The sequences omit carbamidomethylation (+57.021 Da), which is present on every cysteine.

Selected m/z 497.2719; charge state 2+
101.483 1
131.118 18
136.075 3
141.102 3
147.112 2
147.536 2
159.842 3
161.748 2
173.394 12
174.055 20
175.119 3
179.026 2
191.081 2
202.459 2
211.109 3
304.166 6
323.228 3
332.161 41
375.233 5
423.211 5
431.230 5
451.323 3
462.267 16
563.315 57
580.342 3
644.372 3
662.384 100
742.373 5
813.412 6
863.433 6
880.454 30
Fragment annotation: 175.119 (y1) | 375.233 (y3) | 462.267 (y4) | 563.315 (y5) | 662.384 (y6) | 880.454 (y7) | 332.161 (b2) | 431.230 (b3) | 644.372 (y6-H2O) | 863.433 (y7-NH3) | 304.166 (a2)
Possible peptides:
  LW[+31.9898]VTSSLR (prob. 90%)
Mods: dioxidation on W2
Theoretical neutral mass: 992.5291 Da
Precursor mass error: +0.2 ppm
Share of listed intensity explained: 74%
Protein's organism: Ferrimicrobium acidiphilum
Neutral mass: 992.529 Da
Order taken from the database: S6-L7

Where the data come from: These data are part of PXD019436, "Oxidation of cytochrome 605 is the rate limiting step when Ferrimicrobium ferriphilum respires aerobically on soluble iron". Organism of origin: Ferrimicrobium acidiphilum DSM 19497. Digest: trypsin. Fragment spectra were generated by HCD and measured on Orbitrap Fusion.